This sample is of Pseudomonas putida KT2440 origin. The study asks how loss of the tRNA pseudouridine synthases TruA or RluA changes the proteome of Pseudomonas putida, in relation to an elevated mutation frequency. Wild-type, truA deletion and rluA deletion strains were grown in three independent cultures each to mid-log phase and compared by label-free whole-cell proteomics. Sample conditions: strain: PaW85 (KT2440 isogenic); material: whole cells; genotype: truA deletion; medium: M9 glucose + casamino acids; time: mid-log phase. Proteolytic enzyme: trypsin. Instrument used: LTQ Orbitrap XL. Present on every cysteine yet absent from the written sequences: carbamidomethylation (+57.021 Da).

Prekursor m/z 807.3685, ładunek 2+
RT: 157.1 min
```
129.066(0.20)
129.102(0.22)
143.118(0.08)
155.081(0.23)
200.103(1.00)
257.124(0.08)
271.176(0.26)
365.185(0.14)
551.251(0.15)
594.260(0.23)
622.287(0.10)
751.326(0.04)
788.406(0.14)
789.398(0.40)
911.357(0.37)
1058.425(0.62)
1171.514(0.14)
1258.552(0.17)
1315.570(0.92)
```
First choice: GAAVGSLFCEAGESMK
Probability: 99%
Also possible: n/a
PTMs: only the fixed ones
Error: -0.1 ppm
Matched intensity: 74%
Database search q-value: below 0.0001
Source protein: N-acetyl-gamma-glutamyl-phosphate reductase 1 (argC1, Q88QQ6)
Taxon: Pseudomonas putida
Stretches of unproven order: G1-A2, G12-E13, S14-K16
Matched peaks: 365.185 (y3) | 551.251 (y5) | 622.287 (y6) | 751.326 (y7) | 911.357 (y8) | 1058.425 (y9) | 1171.514 (y10) | 1258.552 (y11) | 1315.570 (y12) | 129.066 (b2) | 200.103 (b3) | 129.102 (y1-H2O)